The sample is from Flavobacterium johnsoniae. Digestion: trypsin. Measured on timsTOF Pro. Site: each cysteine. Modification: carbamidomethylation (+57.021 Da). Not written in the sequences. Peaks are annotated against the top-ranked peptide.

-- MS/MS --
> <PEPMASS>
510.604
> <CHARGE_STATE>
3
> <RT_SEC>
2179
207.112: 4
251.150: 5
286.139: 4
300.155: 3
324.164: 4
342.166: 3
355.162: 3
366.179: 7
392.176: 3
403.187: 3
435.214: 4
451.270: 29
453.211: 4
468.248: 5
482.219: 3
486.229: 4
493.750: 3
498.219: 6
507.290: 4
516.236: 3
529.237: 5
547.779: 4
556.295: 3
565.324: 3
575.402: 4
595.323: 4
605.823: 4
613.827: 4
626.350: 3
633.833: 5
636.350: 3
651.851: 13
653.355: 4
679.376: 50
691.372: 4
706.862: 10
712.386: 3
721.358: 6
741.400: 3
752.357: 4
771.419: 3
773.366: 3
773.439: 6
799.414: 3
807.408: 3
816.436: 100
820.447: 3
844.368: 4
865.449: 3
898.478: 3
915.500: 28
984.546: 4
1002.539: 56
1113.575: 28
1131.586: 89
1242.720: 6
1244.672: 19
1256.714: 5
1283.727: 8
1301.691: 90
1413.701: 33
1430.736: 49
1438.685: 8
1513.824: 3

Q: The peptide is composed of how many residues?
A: The peptide is 13 residues long.

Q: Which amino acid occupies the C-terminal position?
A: Arginine, R.

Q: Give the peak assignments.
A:
internal HL	251.150
b3+	286.139
internal EGI	300.155
internal HLD	366.179
y3+	451.270
internal ESVH	453.211
y10-H2O++	613.827
y5+	679.376
y12-H2O++	706.862
y6-NH3+	799.414
y6+	816.436
y7-NH3+	898.478
y7+	915.500
y8+	1002.539
y9-H2O+	1113.575
y9+	1131.586
y10+	1244.672
y11+	1301.691
y12-NH3+	1413.701
y12+	1430.736

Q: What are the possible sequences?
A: VEGIESVHLDYIR (0.99)